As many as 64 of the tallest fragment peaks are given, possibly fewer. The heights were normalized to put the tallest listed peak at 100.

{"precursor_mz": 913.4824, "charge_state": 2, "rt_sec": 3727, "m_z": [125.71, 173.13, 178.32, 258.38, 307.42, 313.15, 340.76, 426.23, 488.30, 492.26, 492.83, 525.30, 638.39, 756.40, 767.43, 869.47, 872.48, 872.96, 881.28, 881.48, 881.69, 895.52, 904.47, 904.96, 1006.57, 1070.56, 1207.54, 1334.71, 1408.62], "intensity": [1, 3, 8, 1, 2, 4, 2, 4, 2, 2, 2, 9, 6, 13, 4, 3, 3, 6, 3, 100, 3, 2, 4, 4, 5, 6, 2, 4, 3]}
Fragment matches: p-CH4SO²⁺ (881.48), b7 (756.40), y10 (1070.56), y10-CH4SO (1006.57), p-H2O²⁺ (904.47), b8-H2O²⁺ (426.23), b13 (1334.71), p-NH3²⁺ (904.96), b8 (869.47), y4 (492.26)
Assignment: RTGNIVDIPVGPDM(+15.99)LGR [60%]; something unlisted [40%]

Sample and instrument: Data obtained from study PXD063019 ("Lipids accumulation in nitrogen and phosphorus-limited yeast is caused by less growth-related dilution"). Species listed for the study: Yarrowia lipolytica and Rhodotorula toruloides. Experimental condition: strain: IFO0880; material: cells; method: label-free data-dependent acquisition, Orbitrap Fusion Lumos. The proteins had been digested by trypsin. Peptides were fragmented with HCD.